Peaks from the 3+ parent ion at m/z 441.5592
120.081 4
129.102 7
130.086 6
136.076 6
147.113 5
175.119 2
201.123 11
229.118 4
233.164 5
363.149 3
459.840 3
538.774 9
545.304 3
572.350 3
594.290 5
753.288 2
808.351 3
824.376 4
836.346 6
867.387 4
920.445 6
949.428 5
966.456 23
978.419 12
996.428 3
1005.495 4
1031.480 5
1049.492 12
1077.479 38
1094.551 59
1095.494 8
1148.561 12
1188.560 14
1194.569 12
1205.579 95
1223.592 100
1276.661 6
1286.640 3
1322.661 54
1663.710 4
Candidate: VEAQLQELQVK plus a calcium ion in place of two protons (+37.947 Da), site not determined (prob. 0.85)
Species: Homo sapiens | Measured neutral mass: 1321.656 Da
Fragment assignments: 1223.592 = y10, 1205.579 = y10-H2O, 1094.551 = y9, 1322.661 = p, 1077.479 = b9, 1049.492 = a9, 201.123 = a2, 538.774 = y9-H2O(2+), 129.102 = y1-H2O, 836.346 = b7, 130.086 = y1-NH3, 949.428 = b8, 147.113 = y1, 229.118 = b2, 1005.495 = y8-H2O, 808.351 = a7

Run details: Sample species: Homo sapiens. Affinity purification-mass spectrometry of Twin-Strep-tagged PD-1 expressed in Jurkat T cells to define the PD-1 interactome after contact with Raji B cells, with or without PD-L1 and the superantigen SEE. Cells were lysed before or 2 and 5 min after contact, with untagged PD-1 Jurkat cells as specificity controls, in three biological replicates. The runs here are peak lists from data-dependent runs used for spectral library building. The sample: strain: Jurkat T cells with Raji B cells; material: cell lysate; extract: Strep-Tactin affinity purification of PD-1 complexes. Digestion protease: trypsin. The peptides were measured on Orbitrap Fusion Lumos. These are deconvoluted peaks, so an ion of higher charge, the precursor included, can appear at its 1+ m/z.